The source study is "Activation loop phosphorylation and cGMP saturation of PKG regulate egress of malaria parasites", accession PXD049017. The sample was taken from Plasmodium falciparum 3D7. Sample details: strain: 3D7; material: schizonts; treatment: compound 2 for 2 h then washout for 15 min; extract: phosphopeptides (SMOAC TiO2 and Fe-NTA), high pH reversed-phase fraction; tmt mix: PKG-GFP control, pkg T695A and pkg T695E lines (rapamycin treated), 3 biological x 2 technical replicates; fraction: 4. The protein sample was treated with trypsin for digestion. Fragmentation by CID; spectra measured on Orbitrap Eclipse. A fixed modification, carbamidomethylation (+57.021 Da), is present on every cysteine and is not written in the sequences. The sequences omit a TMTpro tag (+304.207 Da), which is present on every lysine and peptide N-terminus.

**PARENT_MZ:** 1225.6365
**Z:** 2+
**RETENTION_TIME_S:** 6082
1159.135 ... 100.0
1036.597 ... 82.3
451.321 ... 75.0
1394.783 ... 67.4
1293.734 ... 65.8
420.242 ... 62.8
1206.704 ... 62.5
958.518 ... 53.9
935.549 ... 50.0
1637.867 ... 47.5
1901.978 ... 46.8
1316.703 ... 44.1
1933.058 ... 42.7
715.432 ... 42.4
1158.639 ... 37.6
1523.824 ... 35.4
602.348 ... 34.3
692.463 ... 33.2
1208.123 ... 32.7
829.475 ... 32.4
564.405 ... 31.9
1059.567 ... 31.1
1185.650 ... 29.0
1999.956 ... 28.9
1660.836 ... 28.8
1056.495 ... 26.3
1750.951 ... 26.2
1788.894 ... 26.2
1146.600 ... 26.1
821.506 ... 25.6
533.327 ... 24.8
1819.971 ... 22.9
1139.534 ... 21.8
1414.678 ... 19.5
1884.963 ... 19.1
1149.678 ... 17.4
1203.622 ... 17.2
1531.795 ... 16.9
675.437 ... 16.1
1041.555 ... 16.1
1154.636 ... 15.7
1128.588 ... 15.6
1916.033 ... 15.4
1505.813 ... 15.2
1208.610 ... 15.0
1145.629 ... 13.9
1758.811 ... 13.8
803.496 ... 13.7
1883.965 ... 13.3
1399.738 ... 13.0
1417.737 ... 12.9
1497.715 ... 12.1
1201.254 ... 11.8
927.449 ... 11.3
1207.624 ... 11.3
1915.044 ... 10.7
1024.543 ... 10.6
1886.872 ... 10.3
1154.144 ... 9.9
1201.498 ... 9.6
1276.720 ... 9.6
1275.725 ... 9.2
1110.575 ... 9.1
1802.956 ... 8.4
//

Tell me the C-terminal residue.
That is lysine (K).

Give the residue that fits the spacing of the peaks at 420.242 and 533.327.
The interval measures 113.085 and matches leucine or isoleucine (L/I), residue mass 113.084.

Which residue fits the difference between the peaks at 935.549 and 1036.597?
The match is threonine (T): gap 101.048, residue mass 101.048.

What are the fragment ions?
451.321 (y1) | 564.405 (y2) | 692.463 (y3) | 821.506 (y4) | 935.549 (y5) | 1036.597 (y6) | 1149.678 (y7) | 1206.704 (y8) | 1293.734 (y9) | 1394.783 (y10) | 1523.824 (y11) | 1637.867 (y12) | 1750.951 (y13) | 420.242 (b1) | 533.327 (b2) | 927.449 (b5) | 1056.495 (b6) | 1414.678 (b10) | 1758.811 (b13) | 1886.872 (b14) | 1999.956 (b15) | 675.437 (y3-NH3) | 803.496 (y4-H2O) | 1275.725 (y9-H2O) | 1505.813 (y11-H2O) | 1819.971 (y14-H3PO4) | 1933.058 (y15-H3PO4) | 602.348 (b3-H3PO4) | 715.432 (b4-H3PO4) | 829.475 (b5-H3PO4) | 958.518 (b6-H3PO4) | 1059.567 (b7-H3PO4) | 1139.534 (b7-H2O) | 1146.600 (b8-H3PO4) | 1203.622 (b9-H3PO4) | 1316.703 (b10-H3PO4) | 1497.715 (b11-H2O) | 1531.795 (b12-H3PO4) | 1660.836 (b13-H3PO4) | 1788.894 (b14-H3PO4) | 1901.978 (b15-H3PO4) | 1276.720 (y9-H2O 13C)

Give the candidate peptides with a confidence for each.
DLS[Phospho]LNETSGLTNEQLK
How sure: confident

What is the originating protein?
Translocon component PTEX150 (PF3D7_1436300, Q8ILA1), residues 713 to 728.